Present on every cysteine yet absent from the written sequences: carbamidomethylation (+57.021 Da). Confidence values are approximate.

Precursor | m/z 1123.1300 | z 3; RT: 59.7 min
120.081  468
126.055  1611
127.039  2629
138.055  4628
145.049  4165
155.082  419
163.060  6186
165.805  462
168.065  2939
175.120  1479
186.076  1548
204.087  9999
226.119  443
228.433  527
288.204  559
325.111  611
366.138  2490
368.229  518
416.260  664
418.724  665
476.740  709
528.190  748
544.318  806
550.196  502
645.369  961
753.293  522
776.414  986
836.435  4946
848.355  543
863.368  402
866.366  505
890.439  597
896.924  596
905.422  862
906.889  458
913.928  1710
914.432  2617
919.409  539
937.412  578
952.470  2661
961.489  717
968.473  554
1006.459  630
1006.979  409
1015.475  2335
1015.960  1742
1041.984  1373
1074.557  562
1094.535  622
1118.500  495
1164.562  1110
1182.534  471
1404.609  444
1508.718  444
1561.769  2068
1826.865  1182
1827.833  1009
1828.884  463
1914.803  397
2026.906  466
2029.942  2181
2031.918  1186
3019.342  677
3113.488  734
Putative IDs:
* GTFTDCALAN(HexNAc2Hex7)MTQQIR, 0.90
Elemental formula: C133H219N25O71S2
Calculated monoisotopic mass: 3366.3736 Da
From protein: Collagen alpha-2(VI) chain (Col6a2, A6JKC0)
Location: 139-154
Organism: Rattus norvegicus
Observed mass: 3366.368 Da
Stretches of unproven order: G1-A7
Fragment ions:
120.081 → imm F
138.055 → HexNAc fragment oxonium
168.065 → HexNAc-2H2O oxonium
175.120 → y1+
186.076 → HexNAc-H2O oxonium
204.087 → HexNAc oxonium
288.204 → y2+
366.138 → HexHexNAc oxonium
416.260 → y3+
528.190 → Hex2HexNAc oxonium
544.318 → y4+
645.369 → y5+
753.293 → b7+
776.414 → y6+
848.355 → b8-H2O+
866.366 → b8+
890.439 → y7+
913.928 → Y0++
914.432 → Y0++ M+1
919.409 → b9-H2O+
937.412 → b9+
961.489 → y8+
1015.475 → Y1++
1074.557 → y9+
1826.865 → Y0+
2029.942 → Y1+

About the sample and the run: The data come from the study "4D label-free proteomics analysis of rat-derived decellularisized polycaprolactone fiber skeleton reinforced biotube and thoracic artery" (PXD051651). The sample comes from Rattus norvegicus. Recorded for this sample: material: decellularized polycaprolactone fiber reinforced biotube. Protein digestion was performed with trypsin. Tandem mass spectra were obtained on Orbitrap Fusion by means of HCD fragmentation.